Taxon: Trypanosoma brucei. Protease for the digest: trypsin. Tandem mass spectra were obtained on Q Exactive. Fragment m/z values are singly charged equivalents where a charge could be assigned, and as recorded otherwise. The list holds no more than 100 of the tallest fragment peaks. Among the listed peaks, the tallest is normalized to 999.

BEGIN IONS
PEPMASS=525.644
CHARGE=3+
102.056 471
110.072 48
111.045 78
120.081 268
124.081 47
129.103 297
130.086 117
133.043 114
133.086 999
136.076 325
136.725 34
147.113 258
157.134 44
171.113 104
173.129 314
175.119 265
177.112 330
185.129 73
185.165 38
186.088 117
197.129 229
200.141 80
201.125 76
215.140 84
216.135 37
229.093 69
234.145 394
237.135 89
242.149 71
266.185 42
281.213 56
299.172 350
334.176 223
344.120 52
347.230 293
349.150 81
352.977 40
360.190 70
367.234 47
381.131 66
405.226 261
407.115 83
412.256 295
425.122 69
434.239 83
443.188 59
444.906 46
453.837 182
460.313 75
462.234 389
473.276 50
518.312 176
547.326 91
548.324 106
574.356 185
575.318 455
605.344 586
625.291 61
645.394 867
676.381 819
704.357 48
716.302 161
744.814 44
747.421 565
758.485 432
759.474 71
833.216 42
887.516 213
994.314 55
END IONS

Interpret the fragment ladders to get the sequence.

The 3+ precursor at m/z 525.644 corresponds to a neutral mass of 1573.910 Da.

y series read C-terminus first; origin at water plus a proton (19.018):
y1 147.113: +128.095 = K
y2 234.145: +87.032 = S
y3 347.230: +113.085 = L/I
y4 460.313: +113.083 = L/I
y5 574.356: +114.043 = N
y6 645.394: +71.038 = A
y7 758.485: +113.091 = L/I
y8 887.516: +129.031 = E
Step from the final y ion to the whole peptide (MH+): 687.40 = unidentified residues

The b-ion series, read from the N-terminus, with a start of 1.007 (one proton):
b2 171.113: +170.106 = a gap consistent with A + V, or G + L/I
b3 334.176: +163.063 = Y
b(n) 575.318: +241.142 = a gap consistent with L/I + Q

Between the cleavages of b 575.318 and y 887.516, by the precursor mass: 113.09 = L/I

These steps get as far as [170.106]Y[241.142]LELANLLSK, leaving the gaps open. L stands for leucine or isoleucine, which have the same mass.

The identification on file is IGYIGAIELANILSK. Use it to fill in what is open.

170.106 = IG (calculated 170.106)
241.142 = IGA (calculated 241.143)
Calculated mass 1573.908 Da; observed 1573.910 Da.

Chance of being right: 99%
Marked peaks: y1 147.113; y2 234.145; y3 347.230; y4 460.313; y5 574.356; y6 645.394; y7 758.485; y8 887.516; b2 171.113; b3 334.176; b6 575.318; y1-H2O 129.103; y1-NH3 130.086; y2-H2O 216.135; a6 547.326; IGA internal 242.149; LAN internal 299.172; LANI internal 412.256; imm E 102.056; imm Y 136.076